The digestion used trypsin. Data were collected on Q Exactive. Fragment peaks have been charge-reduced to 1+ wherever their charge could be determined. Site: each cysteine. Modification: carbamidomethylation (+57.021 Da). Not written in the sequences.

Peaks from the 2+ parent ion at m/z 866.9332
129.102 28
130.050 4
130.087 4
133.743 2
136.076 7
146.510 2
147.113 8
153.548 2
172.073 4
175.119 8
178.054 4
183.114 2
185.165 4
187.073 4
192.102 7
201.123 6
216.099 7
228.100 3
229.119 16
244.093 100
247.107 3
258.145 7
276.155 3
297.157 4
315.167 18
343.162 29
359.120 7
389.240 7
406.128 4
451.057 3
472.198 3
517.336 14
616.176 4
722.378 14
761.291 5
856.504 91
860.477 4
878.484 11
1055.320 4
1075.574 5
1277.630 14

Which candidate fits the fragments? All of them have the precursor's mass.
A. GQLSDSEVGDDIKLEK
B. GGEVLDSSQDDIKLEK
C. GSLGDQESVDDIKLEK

Candidate B, GGEVLDSSQDDIKLEK. Tally of matched b and y ions: 5 for A, 9 for B and 7 for C.

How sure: near certain, 99%
Peaks accounted for:
m/z 129.102: y1-H2O
m/z 130.087: y1-NH3
m/z 147.113: y1
m/z 187.073: internal-GE
m/z 201.123: internal-EV-CO
m/z 216.099: a3
m/z 229.119: internal-EV
m/z 244.093: b3
m/z 258.145: y2-H2O
m/z 276.155: y2
m/z 315.167: a4
m/z 343.162: b4
m/z 359.120: internal-QDD
m/z 389.240: y3
m/z 517.336: y4
m/z 860.477: y7
m/z 1075.574: y9
m/z 1277.630: y11